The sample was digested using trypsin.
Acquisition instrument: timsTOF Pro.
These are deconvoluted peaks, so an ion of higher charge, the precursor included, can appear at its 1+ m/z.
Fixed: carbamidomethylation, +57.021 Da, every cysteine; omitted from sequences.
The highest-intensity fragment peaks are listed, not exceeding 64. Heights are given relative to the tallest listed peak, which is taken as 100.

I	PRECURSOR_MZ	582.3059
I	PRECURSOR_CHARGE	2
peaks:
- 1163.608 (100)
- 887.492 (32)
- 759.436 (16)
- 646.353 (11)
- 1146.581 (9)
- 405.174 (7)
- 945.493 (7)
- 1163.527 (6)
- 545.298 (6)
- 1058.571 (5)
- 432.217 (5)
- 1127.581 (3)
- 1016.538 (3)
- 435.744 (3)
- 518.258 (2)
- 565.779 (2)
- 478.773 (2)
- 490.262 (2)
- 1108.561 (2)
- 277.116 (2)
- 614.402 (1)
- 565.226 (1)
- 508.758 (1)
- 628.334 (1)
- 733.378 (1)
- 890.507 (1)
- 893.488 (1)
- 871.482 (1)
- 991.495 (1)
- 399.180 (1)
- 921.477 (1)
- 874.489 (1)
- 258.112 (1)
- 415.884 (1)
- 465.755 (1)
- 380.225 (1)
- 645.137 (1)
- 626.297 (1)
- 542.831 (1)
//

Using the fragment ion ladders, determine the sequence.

In neutral form, the 2+ precursor at m/z 582.3059 has a mass of 1162.597 Da.

Start at 19.018 (water plus a proton) and follow the y series from the C-terminus:
y(n) 432.217: +413.199 = residues left unassigned
y(n) 646.353: +214.136 = a gap that may be L/I + T (this step gives no order)
y(n) 759.436: +113.083 = L/I
y(n) 887.492: +128.056 = Q
y(n) 1016.538: +129.046 = E
Final y -> MH+: 147.07 = F

The b-ion series, read from the N-terminus, with a start of 1.007 (one proton):
b2 277.116: +276.109 = a gap that may be E + F (this step gives no order)
b3 405.174: +128.058 = Q
b4 518.258: +113.084 = L/I

These steps get as far as FEQL[214.136 Da][413.199 Da], leaving the gaps open. Each L may be isoleucine.

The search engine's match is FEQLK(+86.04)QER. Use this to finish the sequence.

K(+86.04) weighs 214.132, for the gap of 214.136.
QER weighs 413.202, for the gap of 413.199.
Calculated mass 1162.598 Da; observed 1162.597 Da.

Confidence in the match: very likely, 90%
Ion assignments: y3 at 432.22, y4 at 646.35, y5 at 759.44, y5^2 at 380.23, y6 at 887.49, y7 at 1016.54, b2 at 277.12, b3 at 405.17, b4 at 518.26, y4-H2O at 628.33, y6-NH3^2 at 435.74, a4 at 490.26, precursor at 1163.61